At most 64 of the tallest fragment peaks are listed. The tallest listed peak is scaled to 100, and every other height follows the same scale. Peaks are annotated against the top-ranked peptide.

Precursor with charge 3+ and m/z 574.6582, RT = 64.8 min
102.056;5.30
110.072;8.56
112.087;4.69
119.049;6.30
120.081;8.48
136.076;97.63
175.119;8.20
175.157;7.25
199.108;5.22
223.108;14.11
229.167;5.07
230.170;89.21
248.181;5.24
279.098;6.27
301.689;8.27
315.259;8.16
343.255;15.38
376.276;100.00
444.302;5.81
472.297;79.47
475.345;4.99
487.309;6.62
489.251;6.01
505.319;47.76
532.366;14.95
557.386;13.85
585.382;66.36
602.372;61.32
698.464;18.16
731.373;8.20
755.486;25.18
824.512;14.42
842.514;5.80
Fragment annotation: 102.056 is Imm-E | 136.076 is Imm-Y | 230.170 is whole tag | 279.098 is int(YD) | 301.689 is y3++ | 315.259 is a1 | 343.255 is b1 | 376.276 is y1 | 444.302 is a2 | 472.297 is b2 | 487.309 is y2-H2O | 505.319 is y2 | 557.386 is a3 | 585.382 is b3 | 602.372 is y3 | 698.464 is b4 | 755.486 is b5 | 824.512 is b6-H2O | 842.514 is b6
First choice: [TMT6plex]-IELLGSYDPEK[TMT6plex], confident, 99%
Elemental formula: C73[13C]8H130N14[15N]2O24 | Share of listed intensity explained: 86% | Bond coverage: 9 of 10 | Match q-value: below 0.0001 | Source protein: Low molecular weight phosphotyrosine protein phosphatase (acp1, F1QH99) | Organism: Danio rerio | Neutral mass: 1720.953 Da | Order not shown by the fragments: Y7-D8

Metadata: The sample was obtained from Danio rerio. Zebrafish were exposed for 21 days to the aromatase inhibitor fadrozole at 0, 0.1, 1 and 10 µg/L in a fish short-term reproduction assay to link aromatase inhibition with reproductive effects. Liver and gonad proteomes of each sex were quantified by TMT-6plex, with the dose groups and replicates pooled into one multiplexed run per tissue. Sample conditions: material: testis; time: 21 days exposure. The protease here was trypsin. The experiment used Q Exactive as its mass spectrometer.